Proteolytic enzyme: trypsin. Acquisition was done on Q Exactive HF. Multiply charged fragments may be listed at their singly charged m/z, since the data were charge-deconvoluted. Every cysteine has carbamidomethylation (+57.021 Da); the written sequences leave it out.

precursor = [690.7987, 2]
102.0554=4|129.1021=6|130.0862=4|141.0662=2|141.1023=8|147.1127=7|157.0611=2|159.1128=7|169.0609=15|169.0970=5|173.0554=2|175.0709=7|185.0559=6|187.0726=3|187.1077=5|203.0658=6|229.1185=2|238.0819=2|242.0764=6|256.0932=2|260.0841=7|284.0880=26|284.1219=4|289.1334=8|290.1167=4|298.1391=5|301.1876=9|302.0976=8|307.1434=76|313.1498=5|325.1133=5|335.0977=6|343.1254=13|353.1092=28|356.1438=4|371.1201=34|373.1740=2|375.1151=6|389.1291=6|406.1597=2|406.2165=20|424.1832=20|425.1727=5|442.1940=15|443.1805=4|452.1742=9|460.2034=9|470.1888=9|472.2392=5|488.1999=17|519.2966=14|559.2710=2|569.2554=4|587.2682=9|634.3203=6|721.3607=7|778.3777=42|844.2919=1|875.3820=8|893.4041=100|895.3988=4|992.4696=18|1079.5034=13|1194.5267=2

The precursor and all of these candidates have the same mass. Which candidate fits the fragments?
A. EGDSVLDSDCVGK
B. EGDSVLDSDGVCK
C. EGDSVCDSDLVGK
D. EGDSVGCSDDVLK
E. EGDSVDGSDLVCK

E, namely EGDSVDGSDLVCK. Matches (b and y ions) = 9 for A, 11 for B, 9 for C, 9 for D and 15 for E.

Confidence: secure
Ion assignments: 102.0554 [a1] | 129.1021 [y1-H2O] | 130.0862 [y1-NH3] | 147.1127 [y1] | 159.1128 [internal-SV-CO] | 169.0609 [b2-H2O] | 169.0970 [internal-SV-H2O] | 173.0554 [internal-GD] | 175.0709 [internal-DS-CO] | 185.0559 [internal-DS-H2O] | 187.0726 [b2] | 187.1077 [internal-SV] | 203.0658 [internal-DS] | 229.1185 [internal-DL] | 284.0880 [b3-H2O] | 289.1334 [y2-H2O] | 290.1167 [y2-NH3] | 302.0976 [b3] | 307.1434 [y2] | 371.1201 [b4-H2O] | 373.1740 [internal-GSDL] | 375.1151 [internal-DGSD] | 389.1291 [b4] | 406.2165 [y3] | 460.2034 [a5] | 470.1888 [b5-H2O] | 488.1999 [b5] | 519.2966 [y4] | 634.3203 [y5] | 721.3607 [y6] | 778.3777 [y7] | 844.2919 [b9-H2O] | 875.3820 [y8-H2O] | 893.4041 [y8] | 992.4696 [y9] | 1079.5034 [y10] | 1194.5267 [y11]